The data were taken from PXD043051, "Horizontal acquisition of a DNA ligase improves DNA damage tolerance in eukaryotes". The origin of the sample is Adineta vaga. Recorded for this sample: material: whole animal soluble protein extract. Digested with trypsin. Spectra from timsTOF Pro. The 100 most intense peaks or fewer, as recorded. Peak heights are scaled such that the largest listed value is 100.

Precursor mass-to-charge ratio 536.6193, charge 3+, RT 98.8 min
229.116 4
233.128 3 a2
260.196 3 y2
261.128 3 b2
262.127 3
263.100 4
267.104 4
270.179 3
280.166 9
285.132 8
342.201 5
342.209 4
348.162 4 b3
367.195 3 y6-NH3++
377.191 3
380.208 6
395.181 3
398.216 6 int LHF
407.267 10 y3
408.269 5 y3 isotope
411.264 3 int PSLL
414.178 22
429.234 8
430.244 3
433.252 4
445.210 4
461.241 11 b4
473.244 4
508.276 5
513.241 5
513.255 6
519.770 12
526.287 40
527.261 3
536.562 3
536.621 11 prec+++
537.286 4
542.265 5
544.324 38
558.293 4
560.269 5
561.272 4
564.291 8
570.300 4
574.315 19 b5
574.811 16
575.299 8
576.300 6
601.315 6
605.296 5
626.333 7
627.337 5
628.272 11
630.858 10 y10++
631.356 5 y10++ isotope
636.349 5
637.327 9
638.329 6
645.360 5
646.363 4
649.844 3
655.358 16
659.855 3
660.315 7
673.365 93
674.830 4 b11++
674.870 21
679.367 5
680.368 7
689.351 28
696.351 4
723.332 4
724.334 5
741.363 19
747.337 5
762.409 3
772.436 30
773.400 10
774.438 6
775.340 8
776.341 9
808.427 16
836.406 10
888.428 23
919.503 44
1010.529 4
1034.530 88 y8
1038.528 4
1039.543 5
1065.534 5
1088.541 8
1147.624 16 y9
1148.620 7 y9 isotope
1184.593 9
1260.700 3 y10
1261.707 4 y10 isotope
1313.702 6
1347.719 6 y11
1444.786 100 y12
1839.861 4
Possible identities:
1) YPSLLHFVEDFLK (very high, 98%)
Modifications: none
Calculated monoisotopic mass: 1606.8395 Da
Mass error: -2.1 ppm
Explained intensity: 30%
Cleavages seen: 7 of 12
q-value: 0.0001
Residues the ladder does not order: H6-D10, L12-K13